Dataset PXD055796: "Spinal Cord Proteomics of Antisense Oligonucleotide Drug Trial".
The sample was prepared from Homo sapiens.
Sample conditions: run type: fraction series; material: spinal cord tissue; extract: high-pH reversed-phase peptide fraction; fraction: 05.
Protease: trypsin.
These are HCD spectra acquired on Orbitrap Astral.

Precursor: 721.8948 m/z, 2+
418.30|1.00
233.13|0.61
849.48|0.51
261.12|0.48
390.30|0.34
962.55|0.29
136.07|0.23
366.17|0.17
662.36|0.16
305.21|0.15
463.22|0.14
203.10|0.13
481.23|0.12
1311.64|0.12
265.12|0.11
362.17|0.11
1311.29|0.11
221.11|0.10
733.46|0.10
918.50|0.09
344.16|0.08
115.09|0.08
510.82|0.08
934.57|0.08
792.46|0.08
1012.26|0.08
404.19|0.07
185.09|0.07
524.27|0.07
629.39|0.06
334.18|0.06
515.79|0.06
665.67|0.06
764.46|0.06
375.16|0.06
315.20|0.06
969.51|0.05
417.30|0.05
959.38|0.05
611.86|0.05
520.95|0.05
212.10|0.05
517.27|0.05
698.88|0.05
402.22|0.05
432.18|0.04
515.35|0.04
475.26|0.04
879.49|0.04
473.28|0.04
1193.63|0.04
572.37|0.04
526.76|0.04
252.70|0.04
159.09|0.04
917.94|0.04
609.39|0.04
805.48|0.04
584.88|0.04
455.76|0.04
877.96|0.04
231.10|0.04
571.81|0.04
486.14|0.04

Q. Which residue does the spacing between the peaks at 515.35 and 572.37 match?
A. A gap of 57.02 fits glycine (G), residue mass 57.02.

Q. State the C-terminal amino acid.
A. Residue: threonine (T).

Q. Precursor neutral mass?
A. 1441.775 Da, where the mass equals 2 times (m/z − 1.00728).

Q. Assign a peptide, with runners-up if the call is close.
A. (+304.21)-LPGGYGLPYTT 0.99

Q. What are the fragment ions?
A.
136.07: immonium Y
203.10: y2-H2O
212.10: int. PGG
221.11: y2
233.13: int. PY-CO
261.12: int. PY
265.12: int. YT
305.21: cleaved tag
344.16: int. PYT-H2O
362.17: int. PYT
366.17: y3-H2O
375.16: int. PGGY
390.30: a1
418.30: b1
432.18: int. PGGYG
463.22: y4-H2O
481.23: y4
515.35: b2
572.37: b3
629.39: b4
764.46: a5
792.46: b5
849.48: b6
934.57: a7
962.55: b7